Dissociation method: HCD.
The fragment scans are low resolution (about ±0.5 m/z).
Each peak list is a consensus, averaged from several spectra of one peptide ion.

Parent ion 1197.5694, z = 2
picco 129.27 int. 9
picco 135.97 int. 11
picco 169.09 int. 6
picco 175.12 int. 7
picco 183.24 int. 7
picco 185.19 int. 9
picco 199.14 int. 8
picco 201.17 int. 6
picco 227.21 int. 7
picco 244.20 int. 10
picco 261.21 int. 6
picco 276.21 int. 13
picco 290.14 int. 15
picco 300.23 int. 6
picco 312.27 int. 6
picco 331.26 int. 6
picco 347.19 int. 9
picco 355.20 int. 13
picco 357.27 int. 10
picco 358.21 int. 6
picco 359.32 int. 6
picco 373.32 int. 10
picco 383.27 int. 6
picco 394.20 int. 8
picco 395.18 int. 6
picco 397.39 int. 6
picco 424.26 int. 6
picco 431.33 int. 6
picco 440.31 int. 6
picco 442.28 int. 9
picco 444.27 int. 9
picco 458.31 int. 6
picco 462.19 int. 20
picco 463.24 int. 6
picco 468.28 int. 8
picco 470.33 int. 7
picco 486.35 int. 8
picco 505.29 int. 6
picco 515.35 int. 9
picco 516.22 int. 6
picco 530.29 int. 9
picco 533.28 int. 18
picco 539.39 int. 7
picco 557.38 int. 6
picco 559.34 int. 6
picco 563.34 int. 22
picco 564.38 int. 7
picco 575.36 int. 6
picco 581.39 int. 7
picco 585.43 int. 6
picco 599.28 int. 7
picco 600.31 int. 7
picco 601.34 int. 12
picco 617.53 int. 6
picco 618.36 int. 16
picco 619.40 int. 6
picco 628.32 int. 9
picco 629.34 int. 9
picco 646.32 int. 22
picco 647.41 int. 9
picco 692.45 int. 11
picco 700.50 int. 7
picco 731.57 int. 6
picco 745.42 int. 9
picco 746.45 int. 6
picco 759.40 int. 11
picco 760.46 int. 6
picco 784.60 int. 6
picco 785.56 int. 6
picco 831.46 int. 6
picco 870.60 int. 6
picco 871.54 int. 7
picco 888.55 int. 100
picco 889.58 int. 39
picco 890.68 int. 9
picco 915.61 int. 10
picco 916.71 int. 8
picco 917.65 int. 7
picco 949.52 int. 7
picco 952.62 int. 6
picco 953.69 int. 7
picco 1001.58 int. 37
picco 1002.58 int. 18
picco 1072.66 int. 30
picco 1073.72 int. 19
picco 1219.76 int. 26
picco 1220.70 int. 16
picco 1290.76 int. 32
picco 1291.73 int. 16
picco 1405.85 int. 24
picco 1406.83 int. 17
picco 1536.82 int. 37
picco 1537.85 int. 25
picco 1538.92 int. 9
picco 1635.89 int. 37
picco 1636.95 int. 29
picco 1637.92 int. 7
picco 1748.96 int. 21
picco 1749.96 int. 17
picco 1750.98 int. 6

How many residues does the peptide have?
Length: 22 residues.

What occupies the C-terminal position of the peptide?
Arginine, symbol R.

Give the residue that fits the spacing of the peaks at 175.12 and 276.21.
The gap comes to 101.09. The residue that fits is threonine (T), residue mass 101.05.

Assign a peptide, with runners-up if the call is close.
{"C(+57.02)EGDAIIVMDAFALPVEGTETR": "secure, 99%"}

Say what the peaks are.
y_1 = 175.12, y_2 = 276.21, b_2 = 290.14, b_3 = 347.19, b_4-H2O = 444.27, b_4 = 462.19, b_4+i = 463.24, a_5 = 505.29, b_5-H2O = 515.35, b_5 = 533.28, y_5 = 563.34, y_5+i = 564.38, a_6 = 618.36, b_6-H2O = 628.32, b_6 = 646.32, b_6+i = 647.41, y_6 = 692.45, b_7 = 759.40, b_7+i = 760.46, y_8-H2O = 870.60, y_8-NH3 = 871.54, y_8 = 888.55, y_8+i = 889.58, y_9 = 1001.58, y_9+i = 1002.58, y_10 = 1072.66, y_10+i = 1073.72, y_11 = 1219.76, y_11+i = 1220.70, y_12 = 1290.76, y_12+i = 1291.73, y_13 = 1405.85, y_13+i = 1406.83, y_14 = 1536.82, y_14+i = 1537.85, y_15 = 1635.89, y_15+i = 1636.95, y_16 = 1748.96, y_16+i = 1749.96

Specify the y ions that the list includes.
y1, y2, y5, y6, y8, y9, y10, y11, y12, y13, y14, y15 and y16.

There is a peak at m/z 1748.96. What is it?
The annotation at m/z 1748.96 is y_16, which stands for the last 16 residues (IVMDAFALPVEGTETR), charge 1+.